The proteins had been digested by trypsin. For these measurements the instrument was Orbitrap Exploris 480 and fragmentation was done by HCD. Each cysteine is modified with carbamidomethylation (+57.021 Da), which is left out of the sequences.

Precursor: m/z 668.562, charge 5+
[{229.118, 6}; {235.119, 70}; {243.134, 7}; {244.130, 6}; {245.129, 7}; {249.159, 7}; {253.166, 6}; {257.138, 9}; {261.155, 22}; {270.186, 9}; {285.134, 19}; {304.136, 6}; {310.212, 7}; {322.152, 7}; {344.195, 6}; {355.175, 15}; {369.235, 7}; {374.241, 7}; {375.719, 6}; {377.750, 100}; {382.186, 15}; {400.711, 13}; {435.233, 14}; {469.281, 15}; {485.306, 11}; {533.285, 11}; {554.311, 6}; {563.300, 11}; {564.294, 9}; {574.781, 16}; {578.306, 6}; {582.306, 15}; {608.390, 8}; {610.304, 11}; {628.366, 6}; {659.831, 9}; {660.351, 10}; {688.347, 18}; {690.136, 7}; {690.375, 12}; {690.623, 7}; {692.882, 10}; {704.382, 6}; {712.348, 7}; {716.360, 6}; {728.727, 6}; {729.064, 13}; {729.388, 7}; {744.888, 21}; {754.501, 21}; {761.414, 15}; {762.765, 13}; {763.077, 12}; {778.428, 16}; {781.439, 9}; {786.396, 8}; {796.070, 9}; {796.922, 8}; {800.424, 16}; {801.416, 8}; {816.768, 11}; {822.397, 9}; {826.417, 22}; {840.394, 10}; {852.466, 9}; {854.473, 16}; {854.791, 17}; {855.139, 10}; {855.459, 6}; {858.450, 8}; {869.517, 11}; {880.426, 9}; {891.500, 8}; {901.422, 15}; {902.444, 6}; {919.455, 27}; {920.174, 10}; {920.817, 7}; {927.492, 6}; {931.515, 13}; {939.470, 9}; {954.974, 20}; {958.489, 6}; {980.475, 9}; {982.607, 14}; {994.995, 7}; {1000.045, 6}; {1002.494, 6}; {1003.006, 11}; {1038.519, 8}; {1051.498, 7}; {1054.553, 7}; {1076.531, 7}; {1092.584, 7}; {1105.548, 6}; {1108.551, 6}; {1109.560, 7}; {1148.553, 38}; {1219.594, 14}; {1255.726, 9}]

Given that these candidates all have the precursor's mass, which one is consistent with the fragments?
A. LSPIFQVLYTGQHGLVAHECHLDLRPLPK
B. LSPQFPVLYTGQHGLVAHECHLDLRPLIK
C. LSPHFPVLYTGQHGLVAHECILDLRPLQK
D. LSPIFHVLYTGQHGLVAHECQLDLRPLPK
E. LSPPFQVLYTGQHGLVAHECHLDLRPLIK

Answer: C, LSPHFPVLYTGQHGLVAHECILDLRPLQK. A count of matched b and y ions gives 0 for A, 0 for B, 23 for C, 1 for D and 0 for E.

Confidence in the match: firm
What each peak is:
270.19,a3+
310.21,internal PVL
322.15,internal SPH
344.20,internal FPV
369.24,y6-NH3++
377.75,y6++
382.19,internal PHF
435.23,b4+
485.31,y4+
564.29,b5-H2O+
578.31,b10++
582.31,b5+
628.37,y10++
692.88,y11++
728.73,y19+++
729.06,y19+++ isotope
754.50,y6+
761.41,y12++
778.43,b7+
786.40,b21+++
796.92,y13++
816.77,y21+++
854.47,y22+++
869.52,y7+
891.50,b8+
931.52,y16++
982.61,y8+
1000.05,y17++
1054.55,b9+
1092.58,y19++
1255.73,y10+